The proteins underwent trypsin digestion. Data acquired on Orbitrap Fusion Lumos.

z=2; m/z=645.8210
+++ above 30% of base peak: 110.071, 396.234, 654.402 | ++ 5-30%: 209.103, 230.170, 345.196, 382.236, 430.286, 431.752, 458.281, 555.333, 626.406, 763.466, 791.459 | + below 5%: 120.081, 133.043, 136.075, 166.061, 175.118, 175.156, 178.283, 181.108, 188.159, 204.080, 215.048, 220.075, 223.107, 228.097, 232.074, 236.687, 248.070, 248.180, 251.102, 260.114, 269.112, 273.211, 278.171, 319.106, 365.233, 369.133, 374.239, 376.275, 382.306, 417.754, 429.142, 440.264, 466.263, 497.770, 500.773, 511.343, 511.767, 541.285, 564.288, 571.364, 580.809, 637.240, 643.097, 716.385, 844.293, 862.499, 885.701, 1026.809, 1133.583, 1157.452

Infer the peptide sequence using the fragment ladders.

Precursor (2+) at m/z 645.8210: neutral mass 1289.627 Da.

Take water plus a proton (19.018) as the start and read the y series from the C-terminus:
y2 269.112: +250.094 = perhaps S + Y (order unknown)
y3 429.142: +160.030 = C(+57.02)
y5 637.240: +208.098 = perhaps A + H (order unknown)
Gap from the last y ion to MH+: 653.39 = residues not identified by this step

The b series is read from the N-terminus and starts from a proton (1.007):
b1 345.196: +344.189 = D with the terminal +229.16
b2 458.281: +113.085 = L/I
b3 555.333: +97.052 = P
b4 654.402: +99.069 = V
b5 791.459: +137.057 = H
b6 862.499: +71.040 = A
Whole peptide (MH+, less water) minus the last b ion: 410.13 = residues not identified by this step

From these steps alone: (tmt)-DLPVHAC(cam)<250.094>. L = Leu or Ile.

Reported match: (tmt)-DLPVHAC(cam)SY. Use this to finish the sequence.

- SY: calculated 250.095, observed 250.094
Total: 1289.628 Da calculated, 1289.627 Da from the precursor.

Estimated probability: 99%
Peak assignments:
H immonium 110.071
C(cam) immonium 133.043
Y immonium 136.075
internal-HA-CO 181.108
internal-AC(cam)-CO 204.080
internal-HA 209.103
internal-C(cam)S-CO 220.075
intact tag 230.170
internal-AC(cam) 232.074
internal-C(cam)S 248.070
y2-H2O 251.102
y2 269.112
internal-AC(cam)S 319.106
b1 345.196
internal-HAC(cam) 369.133
b5++ 396.234
y3 429.142
a2 430.286
b6++ 431.752
b2 458.281
b7++ 511.767
b3 555.333
a4 626.406
y5 637.240
b4 654.402
a5 763.466
b5 791.459
b6 862.499